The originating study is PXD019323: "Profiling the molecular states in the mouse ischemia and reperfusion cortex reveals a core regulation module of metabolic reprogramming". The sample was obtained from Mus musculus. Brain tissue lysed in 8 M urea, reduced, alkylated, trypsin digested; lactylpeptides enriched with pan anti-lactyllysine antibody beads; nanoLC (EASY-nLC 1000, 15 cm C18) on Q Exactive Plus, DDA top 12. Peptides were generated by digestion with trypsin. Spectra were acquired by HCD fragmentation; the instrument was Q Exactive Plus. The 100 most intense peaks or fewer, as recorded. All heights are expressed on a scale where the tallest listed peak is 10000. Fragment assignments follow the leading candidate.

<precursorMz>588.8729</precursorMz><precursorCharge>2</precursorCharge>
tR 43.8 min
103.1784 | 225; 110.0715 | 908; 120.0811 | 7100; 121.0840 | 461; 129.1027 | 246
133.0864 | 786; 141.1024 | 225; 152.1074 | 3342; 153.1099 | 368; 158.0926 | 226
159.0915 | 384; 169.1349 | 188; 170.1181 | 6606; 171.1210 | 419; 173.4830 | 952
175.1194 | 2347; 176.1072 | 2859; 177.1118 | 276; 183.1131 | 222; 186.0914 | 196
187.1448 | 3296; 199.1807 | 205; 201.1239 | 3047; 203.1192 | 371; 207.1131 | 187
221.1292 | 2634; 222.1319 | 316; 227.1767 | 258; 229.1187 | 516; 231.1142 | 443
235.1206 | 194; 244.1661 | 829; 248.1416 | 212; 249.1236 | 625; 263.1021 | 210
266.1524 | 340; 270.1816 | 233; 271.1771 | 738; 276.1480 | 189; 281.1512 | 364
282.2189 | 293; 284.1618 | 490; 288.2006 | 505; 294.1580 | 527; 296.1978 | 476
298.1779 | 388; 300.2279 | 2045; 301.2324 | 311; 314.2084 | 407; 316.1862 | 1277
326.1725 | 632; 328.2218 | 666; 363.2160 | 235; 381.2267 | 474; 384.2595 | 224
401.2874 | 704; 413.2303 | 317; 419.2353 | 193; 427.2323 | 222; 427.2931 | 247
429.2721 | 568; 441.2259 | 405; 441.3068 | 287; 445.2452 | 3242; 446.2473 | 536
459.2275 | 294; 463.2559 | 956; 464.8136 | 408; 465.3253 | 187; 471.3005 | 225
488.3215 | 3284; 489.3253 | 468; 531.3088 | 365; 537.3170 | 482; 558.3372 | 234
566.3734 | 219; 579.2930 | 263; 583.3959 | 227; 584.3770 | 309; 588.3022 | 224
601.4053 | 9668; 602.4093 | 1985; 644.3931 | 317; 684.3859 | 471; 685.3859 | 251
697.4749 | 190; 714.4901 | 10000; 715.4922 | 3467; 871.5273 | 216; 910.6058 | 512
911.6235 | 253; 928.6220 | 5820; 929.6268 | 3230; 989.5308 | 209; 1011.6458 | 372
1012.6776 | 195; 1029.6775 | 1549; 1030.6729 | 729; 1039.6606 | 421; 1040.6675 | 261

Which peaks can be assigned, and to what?
y1 (175.1194) | y2 (288.2006) | y3 (401.2874) | y4 (488.3215) | y5 (601.4053) | y6 (714.4901) | y7 (928.6220) | y7++ (464.8136) | y8 (1029.6775) | b2 (249.1236) | b3 (463.2559) | y1-NH3 (158.0926) | y2-NH3 (271.1771) | y3-NH3 (384.2595) | y5-H2O (583.3959) | y5-NH3 (584.3770) | y7-H2O (910.6058) | b2-H2O (231.1142) | b3-H2O (445.2452) | b4-H2O (558.3372) | b7-H2O (871.5273) | a2 (221.1292) | int LS-H2O (183.1131) | int IL-CO (199.1807) | int LS (201.1239) | int IL (227.1767) | int ILS-H2O (296.1978) | int TK[hydroxyisobutyryl]-H2O (298.1779) | int K[hydroxyisobutyryl]I-CO (300.2279) | int ILS (314.2084) | int TK[hydroxyisobutyryl] (316.1862) | int K[hydroxyisobutyryl]I (328.2218) | int ILSL (427.2931) | int TK[hydroxyisobutyryl]I (429.2721) | int K[hydroxyisobutyryl]IL (441.3068) | Imm-F (120.0811) | Imm-F M+1 (121.0840) | a2 M+1 (222.1319) | int K[hydroxyisobutyryl]I-CO M+1 (301.2324) | b3-H2O M+1 (446.2473) | y4 M+1 (489.3253) | y5 M+1 (602.4093) | y6 M+1 (715.4922) | y7 M+1 (929.6268) | y8 M+1 (1030.6729)

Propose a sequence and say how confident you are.
#1 FTK[hydroxyisobutyryl]ILSLLR - very likely

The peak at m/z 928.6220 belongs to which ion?
The annotation at m/z 928.6220 is y7, which stands for the last 7 residues (KILSLLR), charge 1+.